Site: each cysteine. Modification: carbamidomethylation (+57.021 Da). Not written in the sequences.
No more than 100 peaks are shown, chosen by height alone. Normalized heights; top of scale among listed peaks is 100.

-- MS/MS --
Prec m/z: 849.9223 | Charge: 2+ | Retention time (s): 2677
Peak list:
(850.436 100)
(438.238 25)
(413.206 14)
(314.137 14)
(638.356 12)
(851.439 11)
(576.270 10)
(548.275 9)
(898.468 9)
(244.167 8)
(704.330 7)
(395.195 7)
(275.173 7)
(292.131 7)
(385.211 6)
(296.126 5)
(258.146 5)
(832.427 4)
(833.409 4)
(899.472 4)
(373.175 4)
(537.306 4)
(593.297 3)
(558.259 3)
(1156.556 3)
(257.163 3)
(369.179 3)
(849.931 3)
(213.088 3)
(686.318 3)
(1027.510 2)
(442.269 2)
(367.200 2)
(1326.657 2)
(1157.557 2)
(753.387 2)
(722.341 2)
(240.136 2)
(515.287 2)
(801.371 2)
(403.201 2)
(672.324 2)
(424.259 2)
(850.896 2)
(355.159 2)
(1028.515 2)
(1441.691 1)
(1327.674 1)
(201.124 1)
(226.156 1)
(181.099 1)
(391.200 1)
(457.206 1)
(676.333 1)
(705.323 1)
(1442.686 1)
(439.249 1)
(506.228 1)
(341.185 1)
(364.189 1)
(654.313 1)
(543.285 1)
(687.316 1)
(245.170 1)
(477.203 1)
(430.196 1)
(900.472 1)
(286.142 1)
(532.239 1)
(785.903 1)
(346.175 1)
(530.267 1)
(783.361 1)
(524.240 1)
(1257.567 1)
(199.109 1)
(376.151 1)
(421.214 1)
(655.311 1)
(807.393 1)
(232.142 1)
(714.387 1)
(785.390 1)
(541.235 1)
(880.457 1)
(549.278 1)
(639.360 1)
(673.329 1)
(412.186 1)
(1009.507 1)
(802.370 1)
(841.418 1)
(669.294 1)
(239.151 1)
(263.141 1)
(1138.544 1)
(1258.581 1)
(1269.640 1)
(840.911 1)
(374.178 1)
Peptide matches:
#1 [+43.0058]-SKNGLEEPSGSQPTPK | 0.65
Annotation: 244.167 -> y2, 442.269 -> y4, 714.387 -> y7, 898.468 -> y9, 1027.510 -> y10, 1156.556 -> y11, 1269.640 -> y12, 1326.657 -> y13, 543.285 -> b5, 801.371 -> b7, 1257.567 -> b12, 226.156 -> y2-H2O, 424.259 -> y4-H2O, 880.457 -> y9-H2O, 1009.507 -> y10-H2O, 1138.544 -> y11-H2O, 783.361 -> b7-H2O, 840.911 -> prec-H2O 2+, 245.170 -> y2 iso1, 802.370 -> b7 iso1, 841.418 -> prec-H2O 2+ iso1, 899.472 -> y9 iso1, 900.472 -> y9 iso2, 1028.515 -> y10 iso1, 1157.557 -> y11 iso1, 1258.581 -> b12 iso1

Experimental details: organism=Bombyx mori. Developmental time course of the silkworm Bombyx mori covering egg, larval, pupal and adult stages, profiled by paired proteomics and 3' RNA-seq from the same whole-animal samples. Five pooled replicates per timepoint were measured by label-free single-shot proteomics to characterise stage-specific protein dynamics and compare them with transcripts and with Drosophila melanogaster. Sample details: material: whole animal; time: egg, freshly laid (white); stage: egg. Digestion protease: trypsin. The spectra come from Orbitrap Exploris 480, and fragmentation was by HCD.